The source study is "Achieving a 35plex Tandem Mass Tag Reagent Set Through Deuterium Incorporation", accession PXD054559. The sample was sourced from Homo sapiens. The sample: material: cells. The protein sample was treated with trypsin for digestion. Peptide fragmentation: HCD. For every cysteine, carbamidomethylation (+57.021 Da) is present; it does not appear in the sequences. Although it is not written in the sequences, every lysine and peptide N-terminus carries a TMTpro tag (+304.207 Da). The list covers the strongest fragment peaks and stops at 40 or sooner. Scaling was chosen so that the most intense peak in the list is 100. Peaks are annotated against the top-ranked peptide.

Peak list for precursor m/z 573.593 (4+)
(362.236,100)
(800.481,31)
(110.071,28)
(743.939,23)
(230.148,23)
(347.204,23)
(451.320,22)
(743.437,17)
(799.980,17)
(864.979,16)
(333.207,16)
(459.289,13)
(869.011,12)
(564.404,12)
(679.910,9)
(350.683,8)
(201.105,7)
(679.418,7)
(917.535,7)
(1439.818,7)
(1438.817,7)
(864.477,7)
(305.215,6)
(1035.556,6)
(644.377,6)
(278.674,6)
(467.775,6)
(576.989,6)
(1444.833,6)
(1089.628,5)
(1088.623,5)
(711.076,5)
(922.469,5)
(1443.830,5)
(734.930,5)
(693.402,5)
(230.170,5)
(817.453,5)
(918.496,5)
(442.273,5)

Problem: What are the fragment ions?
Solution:
451.320,y1
564.404,y2
1088.623,y7
743.437,y10^2
799.980,y11^2
362.236,b1
459.289,b2
693.402,b4
347.204,b4^2
467.775,b6^2
864.477,b13^2
734.930,y10-17^2
110.071,Imm-H
305.215,cleaved tag
743.939,y10^2 iso1
800.481,y11^2 iso1
1089.628,y7 iso1

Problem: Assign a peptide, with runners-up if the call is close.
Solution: GPPHLQIRPPSQDLK
Certainty: 99%

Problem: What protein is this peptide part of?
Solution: Endoplasmic reticulum mannosyl-oligosaccharide 1,2-alpha-mannosidase (MAN1B1, Q9UKM7), residues 164 to 178.

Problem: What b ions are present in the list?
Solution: b1, b2, b4, b6 and b13.